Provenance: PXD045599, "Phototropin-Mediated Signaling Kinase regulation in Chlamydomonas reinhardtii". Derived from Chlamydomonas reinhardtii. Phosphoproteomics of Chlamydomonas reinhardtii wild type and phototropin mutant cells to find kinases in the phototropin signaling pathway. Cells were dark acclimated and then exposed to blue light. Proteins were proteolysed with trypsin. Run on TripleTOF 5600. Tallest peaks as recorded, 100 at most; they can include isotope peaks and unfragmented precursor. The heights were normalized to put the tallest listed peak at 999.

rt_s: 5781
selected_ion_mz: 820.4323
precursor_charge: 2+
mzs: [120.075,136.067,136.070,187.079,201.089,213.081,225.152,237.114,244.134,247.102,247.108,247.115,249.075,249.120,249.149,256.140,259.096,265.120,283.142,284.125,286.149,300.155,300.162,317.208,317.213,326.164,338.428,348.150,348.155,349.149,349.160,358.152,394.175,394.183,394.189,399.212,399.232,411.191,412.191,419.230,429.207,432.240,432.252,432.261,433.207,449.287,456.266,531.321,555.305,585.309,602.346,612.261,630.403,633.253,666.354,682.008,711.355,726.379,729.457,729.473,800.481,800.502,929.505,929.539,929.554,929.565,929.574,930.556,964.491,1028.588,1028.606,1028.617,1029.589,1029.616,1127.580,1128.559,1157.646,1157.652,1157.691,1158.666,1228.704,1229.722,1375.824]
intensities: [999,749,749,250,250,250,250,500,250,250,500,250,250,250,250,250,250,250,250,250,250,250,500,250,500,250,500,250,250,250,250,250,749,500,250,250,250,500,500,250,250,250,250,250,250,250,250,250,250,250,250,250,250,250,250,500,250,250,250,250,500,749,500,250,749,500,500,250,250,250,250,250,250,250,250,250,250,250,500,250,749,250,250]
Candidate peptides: {"YTFAEVEAVVVDAVK": "99%"}
Mods: none
Formula: C76H118N16O24
Monoisotopic mass: 1638.8505 Da
Precursor error: -0.3 ppm
Source protein: Eukaryotic translation initiation factor 3 subunit A (CHLRE_13g564250v5, A0A2K3CZ51)
Cleavage: one end was not made by the enzyme
Residues the ladder does not order: Y1-T2, A13-K15
Identified fragments: b2-H2O+ at 247.108 | b2+ at 265.120 | y3+ at 317.213 | b3-H2O+ at 394.175 | b3+ at 412.191 | y4+ at 432.240 | y9-H2O++ at 456.266 | y5+ at 531.321 | b5+ at 612.261 | y7+ at 729.457 | y8+ at 800.481 | y9+ at 929.539 | y10+ at 1028.606 | y10+ isotope at 1029.616 | y11+ at 1157.646 | y12+ at 1228.704